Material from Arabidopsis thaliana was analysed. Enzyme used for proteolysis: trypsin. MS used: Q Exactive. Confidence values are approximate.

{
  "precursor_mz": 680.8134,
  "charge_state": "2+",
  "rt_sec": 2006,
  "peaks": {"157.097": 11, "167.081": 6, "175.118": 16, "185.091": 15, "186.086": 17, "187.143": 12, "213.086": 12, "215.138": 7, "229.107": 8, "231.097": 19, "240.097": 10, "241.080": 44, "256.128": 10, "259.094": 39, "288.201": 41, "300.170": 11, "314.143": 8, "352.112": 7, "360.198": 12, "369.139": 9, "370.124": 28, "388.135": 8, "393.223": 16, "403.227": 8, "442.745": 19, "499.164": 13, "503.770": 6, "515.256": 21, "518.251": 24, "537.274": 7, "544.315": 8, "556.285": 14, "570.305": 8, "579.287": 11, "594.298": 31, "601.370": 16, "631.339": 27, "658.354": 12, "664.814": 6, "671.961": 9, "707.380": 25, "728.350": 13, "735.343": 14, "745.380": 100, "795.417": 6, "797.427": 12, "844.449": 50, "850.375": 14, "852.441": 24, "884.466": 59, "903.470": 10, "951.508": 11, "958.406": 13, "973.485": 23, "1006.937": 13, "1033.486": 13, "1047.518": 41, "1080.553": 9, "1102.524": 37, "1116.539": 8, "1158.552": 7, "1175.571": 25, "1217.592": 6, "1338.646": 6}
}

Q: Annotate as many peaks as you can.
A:
y1	175.118
y2	288.201
y3	403.227
y4	518.251
y5	631.339
y6	745.380
y7	844.449
y8	973.485
y9	1102.524
b2	259.094
b3	388.135
b8	958.406
y6-17	728.350
b2-18	241.080
b3-18	370.124
b4-18	499.164
a2	231.097

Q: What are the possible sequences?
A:
* EEEEVNLDDIR	secure, 99%

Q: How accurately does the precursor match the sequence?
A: The calculated m/z equals 680.8150; accordingly, the error equals -2.3 ppm.

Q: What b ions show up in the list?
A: b2, b3 and b8.

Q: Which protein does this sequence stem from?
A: CBL-interacting serine/threonine-protein kinase 24 (CIPK24, Q9LDI3), residues 275 to 285; number of other genes with the same peptide: 2.